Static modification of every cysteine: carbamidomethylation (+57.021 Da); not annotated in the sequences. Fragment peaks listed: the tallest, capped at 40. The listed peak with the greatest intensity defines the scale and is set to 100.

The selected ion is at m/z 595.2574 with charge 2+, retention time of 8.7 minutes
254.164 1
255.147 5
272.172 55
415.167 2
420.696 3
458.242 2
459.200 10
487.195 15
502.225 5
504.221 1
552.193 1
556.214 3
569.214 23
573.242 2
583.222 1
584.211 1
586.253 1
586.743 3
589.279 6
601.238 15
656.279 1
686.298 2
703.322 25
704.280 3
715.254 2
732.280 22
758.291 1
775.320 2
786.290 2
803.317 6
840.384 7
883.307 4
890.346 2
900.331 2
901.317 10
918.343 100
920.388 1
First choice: GEYHNMADPR
Confidence: firm
PTMs: none | Theoretical neutral mass: 1188.4982 Da | Precursor mass error: +1.7 ppm | Bond coverage: 7 of 9 | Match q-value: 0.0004 | Observed mass: 1188.500 Da
Matched peaks: 272.172 -> y(2), 458.242 -> y(4), 589.279 -> y(5), 703.322 -> y(6), 840.384 -> y(7), 420.696 -> y(7)++, 502.225 -> y(8)++, 487.195 -> b(4), 601.238 -> b(5), 732.280 -> b(6), 803.317 -> b(7), 918.343 -> b(8), 254.164 -> y(2)-H2O, 255.147 -> y(2)-NH3, 686.298 -> y(6)-NH3, 583.222 -> b(5)-H2O, 584.211 -> b(5)-NH3, 715.254 -> b(6)-NH3, 786.290 -> b(7)-NH3, 900.331 -> b(8)-H2O, 901.317 -> b(8)-NH3, 459.200 -> a(4), 573.242 -> a(5), 704.280 -> a(6), 775.320 -> a(7), 890.346 -> a(8), 586.253 -> p-H2O++, 586.743 -> p-NH3++, 415.167 -> int(MADP)

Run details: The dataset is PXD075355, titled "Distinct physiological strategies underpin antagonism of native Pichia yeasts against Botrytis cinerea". Organisms in this study: Pichia kudriavzevii and Pichia kluyveri. Experimental condition: material: cells from culture; treatment: mono-culture. For digestion, trypsin was used. Measurements were performed with timsTOF Pro as the instrument.